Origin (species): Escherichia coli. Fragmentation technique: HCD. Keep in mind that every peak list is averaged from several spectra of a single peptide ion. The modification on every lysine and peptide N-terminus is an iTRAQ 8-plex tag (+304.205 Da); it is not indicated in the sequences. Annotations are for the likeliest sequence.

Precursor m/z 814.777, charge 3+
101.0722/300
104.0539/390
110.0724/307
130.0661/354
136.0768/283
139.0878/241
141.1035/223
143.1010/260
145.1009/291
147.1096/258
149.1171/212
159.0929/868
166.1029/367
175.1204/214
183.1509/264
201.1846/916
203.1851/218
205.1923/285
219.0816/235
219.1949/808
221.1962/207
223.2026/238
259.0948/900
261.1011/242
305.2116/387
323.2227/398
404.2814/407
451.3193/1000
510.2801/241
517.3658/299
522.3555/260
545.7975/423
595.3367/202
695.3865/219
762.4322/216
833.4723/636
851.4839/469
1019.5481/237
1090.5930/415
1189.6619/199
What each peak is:
  101.0722 imm(Q)
  104.0539 imm(M)
  159.0929 imm(W)
  305.2116 intact tag
  451.3193 y(1)
  695.3865 y(3)
  762.4322 b(4)
  833.4723 b(5)
  851.4839 y(5)
  1019.5481 b(6)
  1090.5930 b(7)
  1189.6619 b(8)
Possible peptides: {"DLTQAWAVAM[Oxidation]ALGVEDK": "firm"}
Modifications: oxidation on M10; Monoisotopic mass: 2441.3086 Da; From protein: Thiol:disulfide interchange protein DsbA (dsbA, P0AEG4); Residues: 90-106; Species: Escherichia coli; Order not shown by the fragments: D1-Q4, A9-L12, G13-V14, E15-D16